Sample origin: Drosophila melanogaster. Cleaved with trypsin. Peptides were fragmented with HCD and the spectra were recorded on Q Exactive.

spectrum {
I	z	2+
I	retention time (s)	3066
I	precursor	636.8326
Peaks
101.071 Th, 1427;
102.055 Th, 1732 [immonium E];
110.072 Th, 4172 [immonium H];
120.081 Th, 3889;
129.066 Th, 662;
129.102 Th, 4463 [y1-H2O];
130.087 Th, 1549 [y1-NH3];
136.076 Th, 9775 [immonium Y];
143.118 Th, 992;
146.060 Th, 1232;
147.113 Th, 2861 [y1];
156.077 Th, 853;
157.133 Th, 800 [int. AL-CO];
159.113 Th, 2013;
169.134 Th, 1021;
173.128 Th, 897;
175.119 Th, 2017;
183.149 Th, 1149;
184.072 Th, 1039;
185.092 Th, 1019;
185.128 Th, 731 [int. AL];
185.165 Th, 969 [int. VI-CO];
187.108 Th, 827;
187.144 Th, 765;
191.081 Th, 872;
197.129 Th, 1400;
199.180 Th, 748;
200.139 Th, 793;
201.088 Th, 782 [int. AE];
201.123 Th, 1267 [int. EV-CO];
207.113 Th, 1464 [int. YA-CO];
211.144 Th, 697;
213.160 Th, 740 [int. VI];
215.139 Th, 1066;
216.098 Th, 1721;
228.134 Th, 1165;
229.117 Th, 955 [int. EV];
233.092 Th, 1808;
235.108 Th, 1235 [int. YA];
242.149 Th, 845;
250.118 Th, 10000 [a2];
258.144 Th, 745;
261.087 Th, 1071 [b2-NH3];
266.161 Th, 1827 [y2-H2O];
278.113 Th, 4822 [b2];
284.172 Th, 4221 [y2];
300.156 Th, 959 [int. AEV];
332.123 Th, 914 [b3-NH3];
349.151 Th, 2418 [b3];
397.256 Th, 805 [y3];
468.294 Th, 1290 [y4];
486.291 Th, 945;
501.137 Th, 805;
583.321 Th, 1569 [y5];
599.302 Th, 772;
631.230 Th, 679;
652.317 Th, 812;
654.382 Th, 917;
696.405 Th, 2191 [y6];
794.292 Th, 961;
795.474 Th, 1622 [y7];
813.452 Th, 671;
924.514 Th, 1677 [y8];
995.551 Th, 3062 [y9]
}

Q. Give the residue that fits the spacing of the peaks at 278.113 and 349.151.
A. A difference of 71.038 is observed; it matches alanine (A), residue mass 71.037.

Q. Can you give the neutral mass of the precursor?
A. Neutral mass: 1271.651 Da; formula: (m/z − 1.00728) × 2.

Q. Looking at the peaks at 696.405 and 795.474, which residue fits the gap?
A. Observed 99.069, residue mass 99.068, matched to valine (V).

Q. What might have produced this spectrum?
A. NYAEVIDALHK [confident]

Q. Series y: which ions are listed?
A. y1, y2, y3, y4, y5, y6, y7, y8 and y9.

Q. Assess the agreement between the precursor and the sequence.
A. The m/z should be 636.8328 in theory, so the error is -0.3 ppm.

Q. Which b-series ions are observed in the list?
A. b2 and b3.